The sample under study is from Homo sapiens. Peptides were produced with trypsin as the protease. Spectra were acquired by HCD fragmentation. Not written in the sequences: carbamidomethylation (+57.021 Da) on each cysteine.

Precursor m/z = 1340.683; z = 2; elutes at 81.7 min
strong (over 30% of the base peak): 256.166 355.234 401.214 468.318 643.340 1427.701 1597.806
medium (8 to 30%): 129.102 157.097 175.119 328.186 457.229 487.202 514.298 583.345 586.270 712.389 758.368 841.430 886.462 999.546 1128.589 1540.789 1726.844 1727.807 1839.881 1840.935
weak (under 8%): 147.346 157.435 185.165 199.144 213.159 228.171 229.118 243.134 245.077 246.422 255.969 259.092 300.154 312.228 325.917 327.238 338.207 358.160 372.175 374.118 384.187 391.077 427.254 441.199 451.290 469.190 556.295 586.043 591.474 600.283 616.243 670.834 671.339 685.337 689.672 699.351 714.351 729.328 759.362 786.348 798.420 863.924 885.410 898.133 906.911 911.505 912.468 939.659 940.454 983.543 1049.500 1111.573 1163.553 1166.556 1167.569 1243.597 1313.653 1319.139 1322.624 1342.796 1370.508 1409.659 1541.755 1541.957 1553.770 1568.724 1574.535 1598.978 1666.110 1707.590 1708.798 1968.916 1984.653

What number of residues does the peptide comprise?
Residues: 23.

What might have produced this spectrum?
(+43.01)-LVVLDEELEGISPDELKDELPER (0.99)

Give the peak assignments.
355.234,b3
256.166,b2
1427.701,y12
1597.806,y14
468.318,b4
643.340,y5
401.214,y3
157.097,b1
1128.589,y9
1726.844,y15
514.298,y4
712.389,b6
487.202,LDEE internal
583.345,b5
758.368,y6
841.430,b7
328.186,VLD internal
1540.789,y13
129.102,a1
457.229,VLDE internal
886.462,y7
999.546,y8
175.119,y1
228.171,a2
374.118,DEE internal
213.159,VL internal
384.187,y3-NH3
714.351,y12 2+
327.238,a3
427.254,VVLD internal
358.160,LDE internal
245.077,DE internal
229.118,LD internal
671.339,y11 2+ 13C
312.228,VVL internal
670.834,y11 2+
372.175,EEL internal
863.924,y15 2+
199.144,VV internal
259.092,EE internal
243.134,EL internal
185.165,VL-CO internal
300.154,LEG internal